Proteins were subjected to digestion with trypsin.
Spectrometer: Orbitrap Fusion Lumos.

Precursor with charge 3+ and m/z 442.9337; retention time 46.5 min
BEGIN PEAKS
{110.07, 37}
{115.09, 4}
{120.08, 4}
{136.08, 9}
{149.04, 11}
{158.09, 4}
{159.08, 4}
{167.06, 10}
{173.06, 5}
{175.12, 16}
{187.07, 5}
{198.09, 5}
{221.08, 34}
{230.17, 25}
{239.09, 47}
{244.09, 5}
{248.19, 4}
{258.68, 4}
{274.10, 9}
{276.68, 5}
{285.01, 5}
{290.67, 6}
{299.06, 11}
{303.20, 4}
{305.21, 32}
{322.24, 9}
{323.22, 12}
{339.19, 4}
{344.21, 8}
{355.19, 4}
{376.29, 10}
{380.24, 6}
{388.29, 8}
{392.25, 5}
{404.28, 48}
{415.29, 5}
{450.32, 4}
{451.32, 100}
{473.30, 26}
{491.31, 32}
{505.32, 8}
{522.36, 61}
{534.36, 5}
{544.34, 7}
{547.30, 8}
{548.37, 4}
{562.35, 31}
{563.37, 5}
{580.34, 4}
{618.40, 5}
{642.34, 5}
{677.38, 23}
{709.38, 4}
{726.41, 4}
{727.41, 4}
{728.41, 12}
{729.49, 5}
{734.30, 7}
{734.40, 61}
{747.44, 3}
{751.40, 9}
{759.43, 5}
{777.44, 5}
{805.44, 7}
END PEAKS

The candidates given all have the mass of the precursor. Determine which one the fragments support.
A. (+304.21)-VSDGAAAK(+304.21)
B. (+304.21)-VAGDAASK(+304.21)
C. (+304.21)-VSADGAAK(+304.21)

The answer is C. b and y ions matched in the spectrum: 6 for A, 2 for B and 8 for C.

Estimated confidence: very strong, 99%
Fragment matches: y1 = 451.32 | b5 = 734.40 | y2 = 522.36 | b1 = 404.28 | b2 = 491.31 | cleaved tag = 305.21 | b3 = 562.35 | b2-H2O = 473.30 | b4 = 677.38 | a1 = 376.29 | internal-SAD = 274.10 | b3-H2O = 544.34 | b6 = 805.44 | internal-DG = 173.06 | a3 = 534.36 | internal-AD = 187.07 | a6 = 777.44 | internal-ADG = 244.09 | internal-SA = 159.08